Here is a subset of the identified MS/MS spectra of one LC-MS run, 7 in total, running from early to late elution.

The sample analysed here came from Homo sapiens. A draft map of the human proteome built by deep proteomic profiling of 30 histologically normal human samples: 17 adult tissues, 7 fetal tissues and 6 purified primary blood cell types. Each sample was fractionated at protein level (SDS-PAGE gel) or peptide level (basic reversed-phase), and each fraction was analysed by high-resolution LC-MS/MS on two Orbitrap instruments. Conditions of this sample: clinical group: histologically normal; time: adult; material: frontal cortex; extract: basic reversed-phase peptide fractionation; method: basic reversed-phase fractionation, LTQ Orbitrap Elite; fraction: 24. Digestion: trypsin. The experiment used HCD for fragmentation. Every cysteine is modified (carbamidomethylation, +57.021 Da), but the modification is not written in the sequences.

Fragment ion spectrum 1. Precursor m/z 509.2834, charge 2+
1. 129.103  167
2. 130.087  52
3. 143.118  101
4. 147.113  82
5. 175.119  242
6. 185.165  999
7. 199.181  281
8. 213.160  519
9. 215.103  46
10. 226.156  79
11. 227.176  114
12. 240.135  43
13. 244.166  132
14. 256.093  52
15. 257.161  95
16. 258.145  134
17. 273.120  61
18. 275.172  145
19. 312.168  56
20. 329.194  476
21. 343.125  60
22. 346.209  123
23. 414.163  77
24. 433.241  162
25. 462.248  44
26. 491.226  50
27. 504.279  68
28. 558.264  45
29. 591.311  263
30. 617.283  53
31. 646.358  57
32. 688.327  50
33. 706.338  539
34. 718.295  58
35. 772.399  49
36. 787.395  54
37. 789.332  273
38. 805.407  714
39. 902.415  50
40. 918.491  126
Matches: {"VLVN[Deamidated]SASAQK": 0.99}
Peak identities: y1-H2O (129.103); y1-NH3 (130.087); y1 (147.113); a2 (185.165); b2 (213.160); internal VN[Deamidated] (215.103); y2-H2O (257.161); y2-NH3 (258.145); y2 (275.172); y3 (346.209); y4 (433.241); y5 (504.279); y6 (591.311); y7-H2O (688.327); y7 (706.338); y8-H2O (787.395); y8 (805.407); y9 (918.491)
Probably mixed in: ILACNDPGR [z=2] - y1 (175.119); b2 (227.176); y3 (329.194); y5 (558.264); y6 (718.295); y7 (789.332); y8 (902.415)

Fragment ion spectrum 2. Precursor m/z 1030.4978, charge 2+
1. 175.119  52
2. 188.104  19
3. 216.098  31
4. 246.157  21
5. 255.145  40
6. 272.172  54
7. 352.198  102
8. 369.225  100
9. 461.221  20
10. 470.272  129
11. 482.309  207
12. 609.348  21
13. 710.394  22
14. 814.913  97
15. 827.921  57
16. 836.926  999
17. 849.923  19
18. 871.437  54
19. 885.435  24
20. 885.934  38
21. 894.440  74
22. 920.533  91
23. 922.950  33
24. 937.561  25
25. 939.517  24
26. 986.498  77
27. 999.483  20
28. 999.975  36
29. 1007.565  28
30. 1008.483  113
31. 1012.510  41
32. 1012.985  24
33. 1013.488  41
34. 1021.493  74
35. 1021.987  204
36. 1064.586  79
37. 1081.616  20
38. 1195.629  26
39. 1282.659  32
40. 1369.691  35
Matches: {"NTGN[Deamidated]GTQSSMGSPLTRPTPR": 0.90}
Peak identities: y1 (175.119); a2 (188.104); b2 (216.098); y2-NH3 (255.145); y2 (272.172); y4 (470.272); y5-NH3 (609.348); y6-NH3 (710.394); y16-H2O(2+) (827.921); y16(2+) (836.926); y17-H2O(2+) (885.435); y17-NH3(2+) (885.934); y17(2+) (894.440); y8-NH3 (920.533); y18(2+) (922.950); y8 (937.561); y9-NH3 (1007.565); precursor-H2O(2+) (1021.493); precursor-NH3(2+) (1021.987); y10-NH3 (1064.586); y10 (1081.616); y11-NH3 (1195.629); y12-NH3 (1282.659); y13-NH3 (1369.691)

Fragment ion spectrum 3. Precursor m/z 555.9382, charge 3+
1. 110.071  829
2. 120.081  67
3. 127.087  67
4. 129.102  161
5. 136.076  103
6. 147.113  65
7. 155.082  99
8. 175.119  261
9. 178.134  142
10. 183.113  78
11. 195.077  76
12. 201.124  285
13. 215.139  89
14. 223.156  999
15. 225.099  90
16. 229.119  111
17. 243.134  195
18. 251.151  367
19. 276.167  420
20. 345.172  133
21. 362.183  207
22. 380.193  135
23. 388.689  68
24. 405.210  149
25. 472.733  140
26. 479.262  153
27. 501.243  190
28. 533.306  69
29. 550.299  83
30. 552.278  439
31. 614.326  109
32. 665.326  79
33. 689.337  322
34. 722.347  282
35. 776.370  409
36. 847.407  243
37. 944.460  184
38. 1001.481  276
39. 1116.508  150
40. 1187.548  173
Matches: {"HIEVAN[Deamidated]GPASHFETR": 0.99}
Peak identities: immonium H (110.071); immonium F (120.081); internal GP-CO (127.087); internal GP (155.082); y1 (175.119); internal EV-CO (201.124); internal IE-CO (215.139); a2 (223.156); internal SH (225.099); internal EV (229.119); internal IE (243.134); b2 (251.151); y2 (276.167); y5(2+) (345.172); b3-H2O (362.183); b3 (380.193); y6(2+) (388.689); y3 (405.210); y8(2+) (472.733); b4 (479.262); y9(2+) (501.243); b5 (550.299); y4 (552.278); b6 (665.326); y5 (689.337); b7 (722.347); y6 (776.370); y7 (847.407); y8 (944.460); y9 (1001.481); y10 (1116.508); y11 (1187.548)

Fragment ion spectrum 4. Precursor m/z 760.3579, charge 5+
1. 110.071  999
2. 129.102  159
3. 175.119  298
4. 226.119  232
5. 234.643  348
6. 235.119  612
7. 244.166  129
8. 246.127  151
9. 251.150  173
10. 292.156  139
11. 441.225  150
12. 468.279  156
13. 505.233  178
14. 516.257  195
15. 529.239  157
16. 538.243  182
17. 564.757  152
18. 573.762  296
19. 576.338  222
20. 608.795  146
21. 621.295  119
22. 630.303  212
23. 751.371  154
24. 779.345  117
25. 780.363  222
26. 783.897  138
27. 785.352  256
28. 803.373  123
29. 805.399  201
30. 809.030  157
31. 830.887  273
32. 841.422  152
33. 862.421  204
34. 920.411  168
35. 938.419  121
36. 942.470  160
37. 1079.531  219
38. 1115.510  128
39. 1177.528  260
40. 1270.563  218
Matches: {"HPSLGEESTHALIAPDEQSHTYVNTPASEDDHRR with an M+1 precursor": 0.90}
Peak identities: immonium H (110.071); y1 (175.119); y3(2+) (234.643); b2 (235.119); y4(2+) (292.156); y3 (468.279); b10-H2O(2+) (529.239); b10(2+) (538.243); b11-H2O(2+) (564.757); b11(2+) (573.762); b6 (621.295); b12(2+) (630.303); y13(2+) (780.363); y20(3+) (785.352); y21(3+) (809.030); y14(2+) (830.887); b9-H2O (920.411); b9 (938.419); y20(2+) (1177.528)

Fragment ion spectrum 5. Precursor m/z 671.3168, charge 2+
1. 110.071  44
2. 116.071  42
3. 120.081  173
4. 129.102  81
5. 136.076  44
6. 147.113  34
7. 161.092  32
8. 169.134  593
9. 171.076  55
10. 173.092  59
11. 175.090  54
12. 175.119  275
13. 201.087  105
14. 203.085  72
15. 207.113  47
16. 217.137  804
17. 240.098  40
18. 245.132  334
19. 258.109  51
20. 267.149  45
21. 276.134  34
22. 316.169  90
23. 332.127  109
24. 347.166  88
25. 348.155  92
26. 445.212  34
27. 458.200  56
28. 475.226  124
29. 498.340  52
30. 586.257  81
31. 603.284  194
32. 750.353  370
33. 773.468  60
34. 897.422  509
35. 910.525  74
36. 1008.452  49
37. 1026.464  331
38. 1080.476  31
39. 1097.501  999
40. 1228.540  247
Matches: {"IMAEFFQQGDR": 0.99}
Peak identities: immonium F (120.081); internal AE-CO (173.092); internal MA-CO (175.090); y1 (175.119); internal AE (201.087); internal MA (203.085); a2 (217.137); b2 (245.132); internal FQ (276.134); b3 (316.169); internal MAE (332.127); y3 (347.166); internal AEF (348.155); b4 (445.212); y4-NH3 (458.200); y4 (475.226); y5-NH3 (586.257); y5 (603.284); y6 (750.353); y7 (897.422); y8-H2O (1008.452); y8 (1026.464); y9-NH3 (1080.476); y9 (1097.501); y10 (1228.540)

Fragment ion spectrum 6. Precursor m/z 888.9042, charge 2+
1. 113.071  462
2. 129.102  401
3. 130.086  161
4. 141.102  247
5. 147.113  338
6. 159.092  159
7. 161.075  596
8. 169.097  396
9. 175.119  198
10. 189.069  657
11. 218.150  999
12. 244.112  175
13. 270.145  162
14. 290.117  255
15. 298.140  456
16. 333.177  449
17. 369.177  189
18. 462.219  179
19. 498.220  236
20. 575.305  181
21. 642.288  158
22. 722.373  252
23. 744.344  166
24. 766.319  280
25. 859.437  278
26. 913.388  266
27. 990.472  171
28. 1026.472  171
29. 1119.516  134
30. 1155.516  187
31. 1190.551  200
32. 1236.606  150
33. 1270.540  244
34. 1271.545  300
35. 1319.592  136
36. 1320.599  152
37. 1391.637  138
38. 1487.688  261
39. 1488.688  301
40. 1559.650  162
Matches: {"GMTPAEAEMHFLEN[Deamidated]AK": 0.99}
Peak identities: y1-H2O (129.102); y1-NH3 (130.086); internal PA-CO (141.102); y1 (147.113); a2 (161.075); internal PA (169.097); b2 (189.069); y2 (218.150); internal TPA (270.145); b3 (290.117); internal PAE (298.140); y3 (333.177); internal PAEA (369.177); y4 (462.219); internal PAEAE (498.220); y5 (575.305); y6 (722.373); y13(2+) (744.344); y7 (859.437); y8 (990.472); y9 (1119.516); y10 (1190.551); y11 (1319.592); y11 M+1 (1320.599); y13 (1487.688); y13 M+1 (1488.688); b14 (1559.650)

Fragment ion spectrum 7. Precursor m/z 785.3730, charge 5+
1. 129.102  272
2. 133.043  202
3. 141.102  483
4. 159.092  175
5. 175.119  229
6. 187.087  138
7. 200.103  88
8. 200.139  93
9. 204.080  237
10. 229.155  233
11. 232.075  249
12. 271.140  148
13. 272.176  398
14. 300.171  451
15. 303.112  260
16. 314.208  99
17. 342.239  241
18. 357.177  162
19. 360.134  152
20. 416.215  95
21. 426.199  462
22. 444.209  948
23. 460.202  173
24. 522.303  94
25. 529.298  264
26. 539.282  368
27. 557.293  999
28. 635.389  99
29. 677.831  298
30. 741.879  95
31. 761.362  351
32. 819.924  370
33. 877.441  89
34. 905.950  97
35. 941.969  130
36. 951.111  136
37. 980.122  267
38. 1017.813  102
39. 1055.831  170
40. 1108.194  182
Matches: {"LWCAAGVNLSGWRPNEDDAGN[Deamidated]GVKPAPGRDPLTCDR": 0.90}
Peak identities: immonium C(cam) (133.043); immonium W (159.092); y1 (175.119); internal AAG (200.103); internal GVN (271.140); a2 (272.176); b2 (300.171); internal CAA (303.112); internal CAAG (360.134); b3 (460.202); y12(2+) (677.831); y13(2+) (741.879); y6 (761.362); y15(2+) (819.924); y16(2+) (877.441); y17(2+) (905.950); y26(3+) (951.111); y27(3+) (980.122); y28(3+) (1017.813); y29(3+) (1055.831)